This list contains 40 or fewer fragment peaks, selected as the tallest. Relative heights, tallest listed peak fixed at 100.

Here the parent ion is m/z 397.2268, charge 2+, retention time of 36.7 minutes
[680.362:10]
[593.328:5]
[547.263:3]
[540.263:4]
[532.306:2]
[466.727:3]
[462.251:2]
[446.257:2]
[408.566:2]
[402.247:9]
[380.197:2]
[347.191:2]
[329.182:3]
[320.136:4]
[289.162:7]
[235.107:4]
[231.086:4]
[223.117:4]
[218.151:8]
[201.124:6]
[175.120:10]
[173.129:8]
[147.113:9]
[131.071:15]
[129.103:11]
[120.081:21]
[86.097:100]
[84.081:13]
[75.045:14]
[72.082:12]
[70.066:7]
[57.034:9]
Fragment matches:
86.10  immonium L/I
120.08  immonium F
84.08  immonium K-NH3
72.08  immonium V
129.10  y1-H2O
680.36  y6
147.11  y1
218.15  y2
173.13  a2
201.12  b2
593.33  y5
235.11  int. SF
329.18  y3-H2O
347.19  y3
446.26  y4
Assignment: ISFVEAK
Chance of being right: 99%
PTMs: none; Explained intensity: 68%; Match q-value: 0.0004; Measured neutral mass: 792.439 Da

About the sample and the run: Organism(s): Plasmodium falciparum 3D7. Experimental condition: strain: 3D7. Digested with trypsin. MS instrument: Q Exactive HF-X | fragmentation: HCD.